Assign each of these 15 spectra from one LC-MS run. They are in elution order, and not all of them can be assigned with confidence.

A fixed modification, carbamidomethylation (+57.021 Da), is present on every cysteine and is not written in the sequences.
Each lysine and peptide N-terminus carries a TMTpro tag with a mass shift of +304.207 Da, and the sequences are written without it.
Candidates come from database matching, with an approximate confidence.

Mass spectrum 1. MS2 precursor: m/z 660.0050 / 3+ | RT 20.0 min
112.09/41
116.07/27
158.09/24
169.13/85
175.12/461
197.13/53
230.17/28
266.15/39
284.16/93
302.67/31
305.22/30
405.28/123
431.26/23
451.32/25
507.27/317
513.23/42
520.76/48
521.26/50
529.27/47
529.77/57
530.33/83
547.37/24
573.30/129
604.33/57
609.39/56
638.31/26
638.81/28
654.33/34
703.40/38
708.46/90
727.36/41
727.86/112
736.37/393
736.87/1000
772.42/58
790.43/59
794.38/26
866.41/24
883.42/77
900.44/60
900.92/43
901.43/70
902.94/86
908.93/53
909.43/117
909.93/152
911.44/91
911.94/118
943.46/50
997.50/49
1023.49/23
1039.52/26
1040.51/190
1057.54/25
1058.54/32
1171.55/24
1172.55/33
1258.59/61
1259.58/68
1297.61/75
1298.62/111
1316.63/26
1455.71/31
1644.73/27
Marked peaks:
175.12: y_1 +R
573.30: y_5
1057.54: y_10
529.27: y_10^2
638.31: y_12^2 +SM
736.37: y_14^2 +PV
507.27: b_2 +SD
604.33: b_3 +P
703.40: b_4 +V
790.43: b_5 +S
158.09: y_1-NH3
943.46: y_9-NH3
1039.52: y_10-H2O
1040.51: y_10-NH3
520.76: y_10-NH3^2
1171.55: y_11-NH3
1258.59: y_12-NH3
727.36: y_14-H2O^2
772.42: b_5-H2O
266.15: int(PVS-H2O)
284.16: int(PVS)
112.09: immonium R-NH3
305.22: whole tag
521.26: y_10-NH3^2 isotope
529.77: y_10^2 isotope
638.81: y_12^2 isotope
1058.54: y_10 isotope
1172.55: y_11-NH3 isotope
1259.58: y_12-NH3 isotope
Match: SDPVSMPGSSRPVSDR (90%)

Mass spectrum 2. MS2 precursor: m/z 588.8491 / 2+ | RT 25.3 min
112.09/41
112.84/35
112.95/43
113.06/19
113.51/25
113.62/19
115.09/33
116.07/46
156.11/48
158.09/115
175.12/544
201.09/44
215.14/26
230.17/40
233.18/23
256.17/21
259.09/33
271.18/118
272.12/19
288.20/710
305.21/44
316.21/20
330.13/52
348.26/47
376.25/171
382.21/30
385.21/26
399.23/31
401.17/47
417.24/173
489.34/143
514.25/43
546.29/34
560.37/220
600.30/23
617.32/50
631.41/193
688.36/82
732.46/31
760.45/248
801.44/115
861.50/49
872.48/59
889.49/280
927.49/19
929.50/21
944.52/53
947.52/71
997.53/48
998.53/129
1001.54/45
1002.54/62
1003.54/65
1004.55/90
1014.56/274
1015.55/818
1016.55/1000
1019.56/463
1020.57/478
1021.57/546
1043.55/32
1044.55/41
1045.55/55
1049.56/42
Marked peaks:
175.12: y_1 +R
288.20: y_2 +I
417.24: y_3 +E
546.29: y_4 +E
617.32: y_5 +A
688.36: y_6 +A
801.44: y_7 +L
376.25: b_1 +A
489.34: b_2 +L
560.37: b_3 +A
631.41: b_4 +A
760.45: b_5 +E
889.49: b_6 +E
158.09: y_1-NH3
271.18: y_2-NH3
399.23: y_3-H2O
600.30: y_5-NH3
348.26: a_1
732.46: a_5
861.50: a_6
256.17: int(LAA)
272.12: int(AAE)
330.13: int(AEE)
385.21: int(LAAE)
401.17: int(AAEE)
112.09: immonium R-NH3
305.21: whole tag
Match: ALAAEEIR (99%)

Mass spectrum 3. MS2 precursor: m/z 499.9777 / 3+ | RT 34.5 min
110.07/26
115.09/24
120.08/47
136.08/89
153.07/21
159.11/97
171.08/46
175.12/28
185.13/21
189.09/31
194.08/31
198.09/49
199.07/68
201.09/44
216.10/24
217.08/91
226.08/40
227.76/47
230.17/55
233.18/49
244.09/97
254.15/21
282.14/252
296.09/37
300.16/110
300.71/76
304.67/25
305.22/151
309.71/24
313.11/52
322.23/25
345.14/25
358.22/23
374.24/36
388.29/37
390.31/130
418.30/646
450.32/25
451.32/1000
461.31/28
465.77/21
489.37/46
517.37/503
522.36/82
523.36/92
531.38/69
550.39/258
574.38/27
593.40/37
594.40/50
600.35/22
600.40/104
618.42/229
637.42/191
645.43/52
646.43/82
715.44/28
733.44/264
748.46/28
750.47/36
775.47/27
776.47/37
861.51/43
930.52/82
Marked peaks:
451.32: y_1 +K
550.39: y_2 +V
637.42: y_3 +S
418.30: b_1 +L
517.37: b_2 +V
618.42: b_3 +T
733.44: b_4 +D
861.51: b_5 +Q
748.46: y_4-NH3
374.24: y_4-H2O^2
600.40: b_3-H2O
715.44: b_4-H2O
930.52: b_6-H2O
390.31: a_1
489.37: a_2
189.09: int(TD-CO)
198.09: int(QS-H2O)
199.07: int(TD-H2O)
216.10: int(QS)
217.08: int(TD)
244.09: int(DQ)
345.14: int(TDQ)
305.22: whole tag
Match: LVTDQSVK (99%)

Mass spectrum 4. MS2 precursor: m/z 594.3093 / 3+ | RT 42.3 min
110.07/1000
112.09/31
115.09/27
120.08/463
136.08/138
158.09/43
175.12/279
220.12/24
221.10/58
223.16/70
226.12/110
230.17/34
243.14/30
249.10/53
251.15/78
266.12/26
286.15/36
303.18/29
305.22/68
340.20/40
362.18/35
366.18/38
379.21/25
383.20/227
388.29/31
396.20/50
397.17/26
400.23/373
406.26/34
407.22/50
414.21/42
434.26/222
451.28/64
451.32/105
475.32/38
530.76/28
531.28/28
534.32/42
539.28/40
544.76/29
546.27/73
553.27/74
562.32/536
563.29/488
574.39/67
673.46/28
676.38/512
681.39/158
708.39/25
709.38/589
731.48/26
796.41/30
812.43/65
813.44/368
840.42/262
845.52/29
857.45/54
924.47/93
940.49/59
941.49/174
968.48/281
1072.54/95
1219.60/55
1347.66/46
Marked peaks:
175.12: y_1 +R
303.18: y_2 +Q
400.23: y_3 +P
563.29: y_4 +Y
676.38: y_5 +L
813.44: y_6 +H
407.22: y_6^2
941.49: y_7 +Q
1072.54: y_8 +M
1219.60: y_9 +F
1347.66: y_10 +Q
434.26: b_1 +E
562.32: b_2 +Q
709.38: b_3 +F
840.42: b_4 +M
968.48: b_5 +Q
553.27: b_6^2 +H
158.09: y_1-NH3
286.15: y_2-NH3
383.20: y_3-NH3
546.27: y_4-NH3
796.41: y_6-NH3
924.47: y_7-NH3
544.76: b_6-NH3^2
406.26: a_1
534.32: a_2
681.39: a_3
812.43: a_4
940.49: a_5
223.16: int(HL-CO)
226.12: int(PQ)
251.15: int(HL)
266.12: int(QH)
379.21: int(QHL)
397.17: int(MQH)
414.21: int(HLY)
110.07: immonium H
112.09: immonium R-NH3
120.08: immonium F
136.08: immonium Y
305.22: whole tag
Match: EQFMQHLYPQR (99%)

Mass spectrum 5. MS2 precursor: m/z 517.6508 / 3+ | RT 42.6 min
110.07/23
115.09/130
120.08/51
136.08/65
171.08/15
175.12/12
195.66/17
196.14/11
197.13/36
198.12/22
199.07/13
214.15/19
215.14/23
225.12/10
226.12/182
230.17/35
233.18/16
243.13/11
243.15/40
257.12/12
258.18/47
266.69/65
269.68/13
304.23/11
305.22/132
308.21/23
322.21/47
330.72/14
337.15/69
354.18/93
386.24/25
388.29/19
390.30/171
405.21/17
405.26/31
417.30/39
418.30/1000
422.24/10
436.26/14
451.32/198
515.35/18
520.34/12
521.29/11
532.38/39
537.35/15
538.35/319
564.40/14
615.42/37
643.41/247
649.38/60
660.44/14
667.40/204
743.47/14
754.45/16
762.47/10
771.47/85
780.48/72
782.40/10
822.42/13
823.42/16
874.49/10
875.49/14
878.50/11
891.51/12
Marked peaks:
451.32: y_1 +K
538.35: y_2 +S
269.68: y_2^2
667.40: y_3 +E
780.48: y_4 +L
418.30: b_1 +I
515.35: b_2 +P
643.41: b_3 +Q
771.47: b_4 +Q
520.34: y_2-H2O
649.38: y_3-H2O
762.47: y_4-H2O
891.51: y_5-NH3
754.45: b_4-NH3
390.30: a_1
615.42: a_3
743.47: a_4
198.12: int(PQ-CO)
215.14: int(LE-CO)
225.12: int(LE-H2O)
226.12: int(PQ)
243.13: int(LE)
257.12: int(QQ)
354.18: int(PQQ)
305.22: whole tag
Match: IPQQLESK (99%)

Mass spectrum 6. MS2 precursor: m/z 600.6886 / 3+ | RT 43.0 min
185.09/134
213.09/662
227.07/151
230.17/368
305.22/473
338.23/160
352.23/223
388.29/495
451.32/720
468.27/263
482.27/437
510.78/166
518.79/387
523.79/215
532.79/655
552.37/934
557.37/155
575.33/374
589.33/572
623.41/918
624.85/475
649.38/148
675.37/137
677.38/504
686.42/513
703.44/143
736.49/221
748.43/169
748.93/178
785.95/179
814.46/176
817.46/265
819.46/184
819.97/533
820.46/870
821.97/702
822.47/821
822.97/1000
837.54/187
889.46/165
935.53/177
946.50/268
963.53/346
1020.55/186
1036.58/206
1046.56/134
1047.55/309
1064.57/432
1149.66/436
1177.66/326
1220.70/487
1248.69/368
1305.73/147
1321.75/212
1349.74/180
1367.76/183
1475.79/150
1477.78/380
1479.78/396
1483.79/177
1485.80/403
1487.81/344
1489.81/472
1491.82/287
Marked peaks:
451.32: y_1 +K
552.37: y_2 +T
623.41: y_3 +A
736.49: y_4 +L
837.54: y_5 +T
703.44: b_3 +RLE
352.23: b_3^2
963.53: b_5 +ME
482.27: b_5^2
1064.57: b_6 +T
532.79: b_6^2
1177.66: b_7 +L
589.33: b_7^2
1248.69: b_8 +A
624.85: b_8^2
1349.74: b_9 +T
675.37: b_9^2
1321.75: y_9-H2O
557.37: b_2-NH3
686.42: b_3-NH3
817.46: b_4-NH3
946.50: b_5-NH3
1046.56: b_6-H2O
1047.55: b_6-NH3
523.79: b_6-H2O^2
935.53: a_5
1036.58: a_6
1149.66: a_7
1220.70: a_8
305.22: whole tag
Match: RLEMETLATK (99%)

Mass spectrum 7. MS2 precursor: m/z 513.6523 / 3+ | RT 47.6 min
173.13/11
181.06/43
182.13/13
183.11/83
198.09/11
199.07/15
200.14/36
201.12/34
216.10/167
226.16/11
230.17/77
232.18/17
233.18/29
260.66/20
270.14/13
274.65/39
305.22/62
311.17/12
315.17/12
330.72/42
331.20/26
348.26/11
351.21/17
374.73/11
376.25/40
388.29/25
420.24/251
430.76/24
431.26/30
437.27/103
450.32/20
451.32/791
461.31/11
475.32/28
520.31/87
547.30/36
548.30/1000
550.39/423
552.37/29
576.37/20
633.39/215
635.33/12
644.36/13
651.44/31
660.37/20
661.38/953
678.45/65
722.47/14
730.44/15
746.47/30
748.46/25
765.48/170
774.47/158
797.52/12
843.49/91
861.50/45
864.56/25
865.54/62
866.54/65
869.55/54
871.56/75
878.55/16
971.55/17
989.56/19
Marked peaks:
451.32: y_1 +K
226.16: y_1^2
550.39: y_2 +V
678.45: y_3 +Q
765.48: y_4 +S
420.24: b_1 +D
548.30: b_2 +Q
661.38: b_3 +L
774.47: b_4 +L
861.50: b_5 +S
989.56: b_6 +Q
748.46: y_4-NH3
374.73: y_4-NH3^2
644.36: b_3-NH3
843.49: b_5-H2O
971.55: b_6-H2O
520.31: a_2
633.39: a_3
746.47: a_4
173.13: int(LS-CO)
183.11: int(LS-H2O)
198.09: int(SQ-H2O)
201.12: int(LS)
216.10: int(SQ)
315.17: int(SQV)
305.22: whole tag
Match: DQLLSQVK (99%)

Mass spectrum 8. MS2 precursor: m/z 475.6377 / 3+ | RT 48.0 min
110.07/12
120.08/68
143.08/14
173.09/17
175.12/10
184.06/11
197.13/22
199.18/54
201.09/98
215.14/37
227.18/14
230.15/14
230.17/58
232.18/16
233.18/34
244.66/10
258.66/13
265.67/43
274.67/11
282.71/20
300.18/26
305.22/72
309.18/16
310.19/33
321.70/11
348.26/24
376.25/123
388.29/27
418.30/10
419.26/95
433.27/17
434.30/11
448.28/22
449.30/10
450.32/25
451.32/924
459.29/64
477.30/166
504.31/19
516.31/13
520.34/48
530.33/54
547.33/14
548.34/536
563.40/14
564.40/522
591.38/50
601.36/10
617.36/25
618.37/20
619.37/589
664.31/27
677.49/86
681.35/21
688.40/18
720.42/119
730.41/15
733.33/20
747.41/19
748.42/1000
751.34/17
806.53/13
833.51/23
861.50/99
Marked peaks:
451.32: y_1 +K
564.40: y_2 +L
282.71: y_2^2
677.49: y_3 +L
806.53: y_4 +E
376.25: b_1 +A
477.30: b_2 +T
548.34: b_3 +A
619.37: b_4 +A
748.42: b_5 +E
861.50: b_6 +L
434.30: y_1-NH3
459.29: b_2-H2O
530.33: b_3-H2O
601.36: b_4-H2O
730.41: b_5-H2O
348.26: a_1
449.30: a_2
520.34: a_3
591.38: a_4
720.42: a_5
833.51: a_6
143.08: int(AA)
173.09: int(TA)
199.18: int(LL-CO)
201.09: int(AE)
227.18: int(LL)
305.22: whole tag
Match: ATAAELLK (99%)

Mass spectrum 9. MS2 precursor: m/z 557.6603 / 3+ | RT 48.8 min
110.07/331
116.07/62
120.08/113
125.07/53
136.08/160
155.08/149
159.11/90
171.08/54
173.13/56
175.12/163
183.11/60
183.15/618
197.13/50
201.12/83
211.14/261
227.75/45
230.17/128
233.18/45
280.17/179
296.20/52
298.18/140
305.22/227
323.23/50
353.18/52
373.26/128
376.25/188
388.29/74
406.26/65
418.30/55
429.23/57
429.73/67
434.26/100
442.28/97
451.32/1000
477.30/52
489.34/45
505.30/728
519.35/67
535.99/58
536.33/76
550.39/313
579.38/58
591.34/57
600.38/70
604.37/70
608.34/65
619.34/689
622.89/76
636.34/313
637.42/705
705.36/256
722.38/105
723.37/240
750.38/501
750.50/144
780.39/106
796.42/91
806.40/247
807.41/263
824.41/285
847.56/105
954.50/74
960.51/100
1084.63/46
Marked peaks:
451.32: y_1 +K
550.39: y_2 +V
637.42: y_3 +S
750.50: y_4 +L
847.56: y_5 +P
376.25: b_1 +A
505.30: b_2 +E
636.34: b_3 +M
723.37: b_4 +S
824.41: b_5 +T
705.36: b_4-H2O
806.40: b_5-H2O
477.30: a_2
608.34: a_3
796.42: a_5
173.13: int(LS-CO)
183.11: int(LS-H2O)
183.15: int(PL-CO)
201.12: int(LS)
211.14: int(PL)
280.17: int(PLS-H2O)
298.18: int(PLS)
305.22: whole tag
Match: AEMSTPLSVK (99%)

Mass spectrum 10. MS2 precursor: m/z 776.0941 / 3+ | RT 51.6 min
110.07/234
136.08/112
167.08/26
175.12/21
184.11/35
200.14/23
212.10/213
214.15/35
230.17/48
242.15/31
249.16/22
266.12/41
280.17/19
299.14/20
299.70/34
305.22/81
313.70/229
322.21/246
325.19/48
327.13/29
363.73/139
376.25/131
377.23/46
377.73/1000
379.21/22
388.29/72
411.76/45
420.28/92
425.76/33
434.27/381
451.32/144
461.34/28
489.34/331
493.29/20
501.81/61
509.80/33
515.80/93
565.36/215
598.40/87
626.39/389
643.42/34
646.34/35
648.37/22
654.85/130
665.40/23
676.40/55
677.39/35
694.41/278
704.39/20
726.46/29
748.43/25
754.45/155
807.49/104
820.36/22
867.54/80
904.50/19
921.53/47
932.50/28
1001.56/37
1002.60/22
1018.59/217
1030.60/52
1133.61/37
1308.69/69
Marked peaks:
451.32: y_1 +K
565.36: y_2 +N
694.41: y_3 +E
807.49: y_4 +I
921.53: y_5 +N
1018.59: y_6 +P
509.80: y_6^2
1133.61: y_7 +D
376.25: b_1 +A
489.34: b_2 +L
626.39: b_3 +H
313.70: b_3^2
754.45: b_4 +Q
377.73: b_4^2
867.54: b_5 +L
434.27: b_5^2
1030.60: b_6 +Y
515.80: b_6^2
1308.69: b_8 +YD
654.85: b_8^2
676.40: y_3-H2O
904.50: y_5-NH3
1001.56: y_6-NH3
425.76: b_5-NH3^2
646.34: b_8-NH3^2
461.34: a_2
598.40: a_3
726.46: a_4
1002.60: a_6
184.11: int(PN-CO)
212.10: int(PN)
214.15: int(QL-CO)
242.15: int(QL)
266.12: int(HQ)
325.19: int(PNI)
327.13: int(DPN)
379.21: int(LHQ)
110.07: immonium H
136.08: immonium Y
305.22: whole tag
Match: ALHQLYYDPNIENK (99%)

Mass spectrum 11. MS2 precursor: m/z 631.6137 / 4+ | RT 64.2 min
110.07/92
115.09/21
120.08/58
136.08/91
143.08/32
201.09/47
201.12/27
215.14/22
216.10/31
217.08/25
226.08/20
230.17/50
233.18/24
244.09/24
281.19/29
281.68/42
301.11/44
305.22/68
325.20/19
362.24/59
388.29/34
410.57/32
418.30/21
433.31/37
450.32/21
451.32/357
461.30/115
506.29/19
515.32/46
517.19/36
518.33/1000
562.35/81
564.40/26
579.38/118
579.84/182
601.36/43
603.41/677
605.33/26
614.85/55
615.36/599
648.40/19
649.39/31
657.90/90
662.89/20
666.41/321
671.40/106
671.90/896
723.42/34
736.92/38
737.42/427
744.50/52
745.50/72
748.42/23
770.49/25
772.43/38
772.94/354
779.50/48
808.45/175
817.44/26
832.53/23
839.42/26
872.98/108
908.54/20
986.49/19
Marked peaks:
451.32: y_1 +K
579.38: y_2 +Q
666.41: y_3 +S
779.50: y_4 +I
908.54: y_5 +E
515.32: b_3^2 +KYE
579.84: b_4^2 +E
615.36: b_5^2 +A
671.90: b_6^2 +L
737.42: b_7^2 +M
772.94: b_8^2 +A
808.45: b_9^2 +A
872.98: b_10^2 +E
433.31: y_1-H2O
562.35: y_2-NH3
281.68: y_2-NH3^2
648.40: y_3-H2O
649.39: y_3-NH3
325.20: y_3-NH3^2
662.89: b_6-H2O^2
115.09: int(AA-CO)
143.08: int(AA)
201.09: int(EA)
201.12: int(IS)
216.10: int(SQ)
136.08: immonium Y
305.22: whole tag
Match: KYEEALMAAEISQK (99%)

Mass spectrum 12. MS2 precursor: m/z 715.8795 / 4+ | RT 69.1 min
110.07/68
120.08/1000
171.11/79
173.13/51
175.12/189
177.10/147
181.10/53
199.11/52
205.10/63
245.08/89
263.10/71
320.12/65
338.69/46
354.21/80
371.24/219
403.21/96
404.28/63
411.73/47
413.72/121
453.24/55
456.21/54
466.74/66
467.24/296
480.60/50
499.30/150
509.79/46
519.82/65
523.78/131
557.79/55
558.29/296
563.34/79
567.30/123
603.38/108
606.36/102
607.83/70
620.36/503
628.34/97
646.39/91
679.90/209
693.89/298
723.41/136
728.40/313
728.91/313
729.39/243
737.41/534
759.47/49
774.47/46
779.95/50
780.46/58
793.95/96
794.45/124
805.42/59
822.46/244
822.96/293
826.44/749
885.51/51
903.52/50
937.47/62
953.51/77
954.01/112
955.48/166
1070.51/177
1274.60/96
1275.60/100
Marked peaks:
175.12: y_1 +R
371.24: y_3 +PV
499.30: y_4 +Q
628.34: y_5 +E
729.39: y_6 +T
826.44: y_7 +P
413.72: y_7^2
955.48: y_8 +E
1070.51: y_9 +D
1274.60: y_11 +GF
404.28: b_1 +V
519.82: b_8^2
563.34: b_9^2 +S
620.36: b_10^2 +N
693.89: b_11^2 +F
737.41: b_12^2 +S
793.95: b_13^2 +L
822.46: b_14^2 +G
953.51: b_16^2 +FD
354.21: y_3-NH3
937.47: y_8-H2O
728.40: b_12-H2O^2
171.11: int(LG)
177.10: int(GF-CO)
181.10: int(PT-H2O)
199.11: int(PT)
205.10: int(GF)
245.08: int(DE)
263.10: int(FD)
320.12: int(GFD)
456.21: int(PTEQ)
120.08: immonium F
728.91: b_12-H2O^2 isotope
794.45: b_13^2 isotope
822.96: b_14^2 isotope
954.01: b_16^2 isotope
1275.60: y_11 isotope
Match: VLRPPGGGSNFSLGFDEPTEQPVR (99%)

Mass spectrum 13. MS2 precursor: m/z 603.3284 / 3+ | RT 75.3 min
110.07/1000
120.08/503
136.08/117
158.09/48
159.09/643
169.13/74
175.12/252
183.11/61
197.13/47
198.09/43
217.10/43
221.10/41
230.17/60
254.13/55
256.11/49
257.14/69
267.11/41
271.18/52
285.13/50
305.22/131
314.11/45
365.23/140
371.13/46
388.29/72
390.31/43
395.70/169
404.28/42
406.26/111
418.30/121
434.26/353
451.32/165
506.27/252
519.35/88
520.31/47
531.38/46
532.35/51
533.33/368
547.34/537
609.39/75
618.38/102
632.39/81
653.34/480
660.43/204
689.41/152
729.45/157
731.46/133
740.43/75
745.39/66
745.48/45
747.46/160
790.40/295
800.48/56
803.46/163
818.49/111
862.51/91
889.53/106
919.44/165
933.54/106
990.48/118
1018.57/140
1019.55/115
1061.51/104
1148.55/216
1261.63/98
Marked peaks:
175.12: y_1 +R
506.27: y_4 +SMI
653.34: y_5 +F
790.40: y_6 +H
395.70: y_6^2
919.44: y_7 +E
990.48: y_8 +A
1061.51: y_9 +A
1148.55: y_10 +S
1261.63: y_11 +L
434.26: b_1 +E
547.34: b_2 +I
660.43: b_3 +L
747.46: b_4 +S
818.49: b_5 +A
889.53: b_6 +A
1018.57: b_7 +E
158.09: y_1-NH3
271.18: y_2-NH3
729.45: b_4-H2O
800.48: b_5-H2O
406.26: a_1
519.35: a_2
257.14: int(HF-CO)
267.11: int(EH)
285.13: int(HF)
110.07: immonium H
120.08: immonium F
305.22: whole tag
Match: EILSAAEHFSMIR (60%); alternatively EIISAAEHFSMIR (40%)

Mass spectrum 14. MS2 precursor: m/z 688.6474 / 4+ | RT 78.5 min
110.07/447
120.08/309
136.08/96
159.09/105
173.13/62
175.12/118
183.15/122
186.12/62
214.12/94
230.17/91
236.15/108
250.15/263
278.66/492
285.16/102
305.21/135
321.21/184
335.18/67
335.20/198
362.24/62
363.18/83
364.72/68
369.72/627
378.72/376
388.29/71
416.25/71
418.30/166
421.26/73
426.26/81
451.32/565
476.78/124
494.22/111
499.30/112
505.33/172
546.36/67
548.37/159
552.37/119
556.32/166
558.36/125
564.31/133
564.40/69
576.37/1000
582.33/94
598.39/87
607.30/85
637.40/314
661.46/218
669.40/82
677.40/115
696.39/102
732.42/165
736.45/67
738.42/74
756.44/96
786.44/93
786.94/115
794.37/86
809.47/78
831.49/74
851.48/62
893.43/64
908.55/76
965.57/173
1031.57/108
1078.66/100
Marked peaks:
451.32: y_1 +K
637.40: y_2 +W
908.55: y_5 +GTI
965.57: y_6 +G
1078.66: y_7 +I
786.44: y_12^2
362.24: b_1 +G
499.30: b_2 +H
250.15: b_2^2
556.32: b_3 +G
278.66: b_3^2
669.40: b_4 +L
335.20: b_4^2
756.44: b_5 +S
378.72: b_5^2
738.42: b_5-H2O
369.72: b_5-H2O^2
426.26: b_6-H2O^2
476.78: b_7-H2O^2
363.18: int(PAGH)
494.22: int(PAGHM)
607.30: int(PAGHMI)
110.07: immonium H
159.09: immonium W
305.21: whole tag
786.94: y_12^2 isotope
Match: GHGLSITPLPAGHMIGGTIWK (99%)

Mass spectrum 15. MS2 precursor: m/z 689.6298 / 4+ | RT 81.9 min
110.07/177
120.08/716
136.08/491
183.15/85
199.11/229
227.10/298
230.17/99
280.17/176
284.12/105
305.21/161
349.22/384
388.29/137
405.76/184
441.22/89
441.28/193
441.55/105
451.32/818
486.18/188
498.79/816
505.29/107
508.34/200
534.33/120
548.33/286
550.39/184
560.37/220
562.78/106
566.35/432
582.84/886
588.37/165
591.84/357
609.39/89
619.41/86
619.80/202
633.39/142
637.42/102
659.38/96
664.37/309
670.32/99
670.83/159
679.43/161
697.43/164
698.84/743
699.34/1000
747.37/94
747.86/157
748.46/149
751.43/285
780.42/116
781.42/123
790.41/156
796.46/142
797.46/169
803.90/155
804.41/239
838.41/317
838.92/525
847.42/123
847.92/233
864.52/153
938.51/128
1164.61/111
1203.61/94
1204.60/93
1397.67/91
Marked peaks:
451.32: y_1 +K
566.35: y_2 +D
679.43: y_3 +L
938.51: y_6 +GSD
1164.61: y_8 +PE
560.37: b_3 +VGV
697.43: b_4 +H
349.22: b_4^2
405.76: b_5^2 +I
441.28: b_6^2 +A
498.79: b_7^2 +D
548.33: b_8^2 +V
591.84: b_9^2 +S
582.84: b_9-H2O^2
664.37: b_10-H2O^2
199.11: int(PE-CO)
227.10: int(PE)
284.12: int(PEG)
486.18: int(PEGSD)
110.07: immonium H
120.08: immonium F
136.08: immonium Y
305.21: whole tag
Match: VGVHIADVSYFVPEGSDLDK (90%)

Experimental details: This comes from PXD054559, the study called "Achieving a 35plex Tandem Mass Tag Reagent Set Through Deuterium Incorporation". Sample origin: Homo sapiens. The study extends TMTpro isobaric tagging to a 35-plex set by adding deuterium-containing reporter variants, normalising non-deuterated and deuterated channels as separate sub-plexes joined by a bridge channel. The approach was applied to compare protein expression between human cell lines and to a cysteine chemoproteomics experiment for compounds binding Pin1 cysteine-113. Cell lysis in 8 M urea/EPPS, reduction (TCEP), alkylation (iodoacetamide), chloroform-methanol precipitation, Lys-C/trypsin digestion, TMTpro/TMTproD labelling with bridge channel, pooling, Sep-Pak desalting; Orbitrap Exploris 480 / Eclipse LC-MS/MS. Sample details: material: cells. Digestion: trypsin. Peptide fragmentation: HCD.